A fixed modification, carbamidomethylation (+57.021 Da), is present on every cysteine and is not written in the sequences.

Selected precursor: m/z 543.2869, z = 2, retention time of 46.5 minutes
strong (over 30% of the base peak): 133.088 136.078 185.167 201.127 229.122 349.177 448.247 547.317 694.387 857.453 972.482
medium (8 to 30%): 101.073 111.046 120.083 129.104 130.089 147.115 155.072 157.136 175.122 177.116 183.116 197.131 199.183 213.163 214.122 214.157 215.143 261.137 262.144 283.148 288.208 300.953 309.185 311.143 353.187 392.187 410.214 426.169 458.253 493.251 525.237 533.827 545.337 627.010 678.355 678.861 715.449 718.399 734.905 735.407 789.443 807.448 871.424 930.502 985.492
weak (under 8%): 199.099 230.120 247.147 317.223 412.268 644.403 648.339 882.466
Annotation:
| m/z | ion |
|---|---|
| 147.12 | y1 |
| 262.14 | y2 |
| 349.18 | y3 |
| 448.25 | y4 |
| 547.32 | y5 |
| 694.39 | y6 |
| 857.45 | y7 |
| 972.48 | y8 |
| 229.12 | b2 |
| 392.19 | b3 |
| 129.10 | y1-H2O |
| 130.09 | y1-NH3 |
| 201.13 | a2 |
| 247.15 | int. FV |
| 283.15 | int. YF-CO |
| 311.14 | int. YF |
| 410.21 | int. YFV |
| 426.17 | int. DYF |
| 120.08 | Imm-F |
| 136.08 | Imm-Y |
Ranking:
#1 IDYFVVSDK: very strong, 99%
Mods: none
Precursor error: +14.0 ppm
Explained intensity: 58%
Bonds covered: 8 of 8
Source protein: Apurinic/apyrimidinic endonuclease (xth, A0A1D2LXK3)

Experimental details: Experimental condition: material: bacterial cells; medium: meat simulation medium; time: exponential growth phase. Digestion of the proteins employed trypsin. Acquisition: HCD on Q Exactive HF-X.